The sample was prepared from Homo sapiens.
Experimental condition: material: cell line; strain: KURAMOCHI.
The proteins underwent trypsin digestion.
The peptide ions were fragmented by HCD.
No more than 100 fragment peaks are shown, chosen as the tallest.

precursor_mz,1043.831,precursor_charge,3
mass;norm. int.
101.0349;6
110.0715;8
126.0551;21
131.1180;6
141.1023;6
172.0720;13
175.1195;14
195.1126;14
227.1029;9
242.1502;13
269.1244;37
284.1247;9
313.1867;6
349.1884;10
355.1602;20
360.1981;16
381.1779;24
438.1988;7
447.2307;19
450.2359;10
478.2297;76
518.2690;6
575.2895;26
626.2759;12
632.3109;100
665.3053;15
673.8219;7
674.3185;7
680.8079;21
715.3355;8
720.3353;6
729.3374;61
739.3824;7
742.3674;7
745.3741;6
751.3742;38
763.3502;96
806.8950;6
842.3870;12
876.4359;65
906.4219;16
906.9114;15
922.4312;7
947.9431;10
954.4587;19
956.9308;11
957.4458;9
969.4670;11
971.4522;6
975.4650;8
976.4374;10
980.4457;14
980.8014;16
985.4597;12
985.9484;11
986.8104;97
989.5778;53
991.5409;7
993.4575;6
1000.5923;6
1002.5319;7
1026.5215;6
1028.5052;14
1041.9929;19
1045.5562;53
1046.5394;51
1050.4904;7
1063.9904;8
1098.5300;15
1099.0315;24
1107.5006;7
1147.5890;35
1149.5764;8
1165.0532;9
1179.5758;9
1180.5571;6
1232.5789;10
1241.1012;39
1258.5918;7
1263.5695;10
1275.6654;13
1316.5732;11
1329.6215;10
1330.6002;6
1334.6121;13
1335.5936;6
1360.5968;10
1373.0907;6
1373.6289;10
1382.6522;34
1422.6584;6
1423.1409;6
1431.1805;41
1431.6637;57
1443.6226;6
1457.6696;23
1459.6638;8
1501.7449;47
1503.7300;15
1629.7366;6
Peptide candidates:
* (carb)-GAPPPGEPGLSHSGSEQPEQTGLLMGGASGGAR | 0.99
Mods: carbamylation on the N-terminus
Calculated mass: 3128.4581 Da
Explained intensity: 54%
Bonds covered: 17 of 32
Residues whose order the peaks leave open: P5-E7, P8-S11, H12-Q17, P18-Q20, G22-L23, G30-A32
Peaks accounted for: 175.1195 (y1); 360.1981 (y4); 447.2307 (y5); 518.2690 (y6); 575.2895 (y7); 632.3109 (y8); 763.3502 (y9); 876.4359 (y10); 1046.5394 (y12); 1147.5890 (y13); 1501.7449 (y16); 751.3742 (y16²⁺); 1063.9904 (y22²⁺); 1241.1012 (y26²⁺); 1382.6522 (y29²⁺); 1431.1805 (y30²⁺); 954.4587 (y30³⁺); 986.8104 (y31³⁺); 101.0349 (b1); 172.0720 (b2); 269.1244 (b3); 742.3674 (y16-H2O²⁺); 806.8950 (y17-NH3²⁺); 1232.5789 (y26-NH3²⁺); 1422.6584 (y30-NH3²⁺); 195.1126 (int. PP); 227.1029 (int. EP); 284.1247 (int. PGE); 349.1884 (int. PPPG); 355.1602 (int. EQP); 381.1779 (int. PPGE); 438.1988 (int. PGEPG); 478.2297 (int. PPPGE); 110.0715 (Imm-H)